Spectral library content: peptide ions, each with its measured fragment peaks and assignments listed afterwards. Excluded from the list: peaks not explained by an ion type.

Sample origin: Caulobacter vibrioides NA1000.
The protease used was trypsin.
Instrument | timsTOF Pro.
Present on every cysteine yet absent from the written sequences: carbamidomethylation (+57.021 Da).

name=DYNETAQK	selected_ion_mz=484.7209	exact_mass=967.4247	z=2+
Peak m/z  rel_int  annotation
690.341  1.00  y6+
251.102  0.80  a2+
447.256  0.29  y4+
576.297  0.28  y5+
258.143  0.19  y2-NH3+
346.208  0.18  y3+
416.176  0.14  int NETA
558.286  0.11  y5-H2O+
345.140  0.11  int NET
329.180  0.10  y3-NH3+
393.141  0.07  b3+
301.149  0.07  int TAQ
261.083  0.07  b2-H2O+
275.169  0.07  y2+
418.693  0.06  y7-NH3++
327.130  0.04  int NET-H2O
$$$$
How sure: 99%

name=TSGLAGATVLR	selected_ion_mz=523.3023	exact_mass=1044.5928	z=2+
Peak m/z  rel_int  annotation
687.415  1.00  y7+
616.377  0.73  y6+
857.518  0.33  y9+
800.503  0.18  y8+
331.197  0.16  a4+
559.354  0.13  y5+
944.556  0.12  y10+
387.273  0.09  y3+
246.108  0.09  b3+
313.187  0.07  int LAGA
228.095  0.06  b3-H2O+
488.323  0.05  y4+
288.199  0.04  y2+
412.216  0.04  b5-H2O+
402.234  0.04  a5+
430.227  0.03  b5+
670.383  0.03  y7-NH3+
359.192  0.03  b4+
926.527  0.02  y10-H2O+
669.399  0.02  y7-H2O+
514.301  0.02  precursor-H2O++
599.350  0.02  y6-NH3+
598.370  0.02  y6-H2O+
242.151  0.02  int GLA
782.488  0.01  y8-H2O+
329.183  0.01  int SGLA
540.272  0.01  b7-H2O+
$$$$
How sure: 99%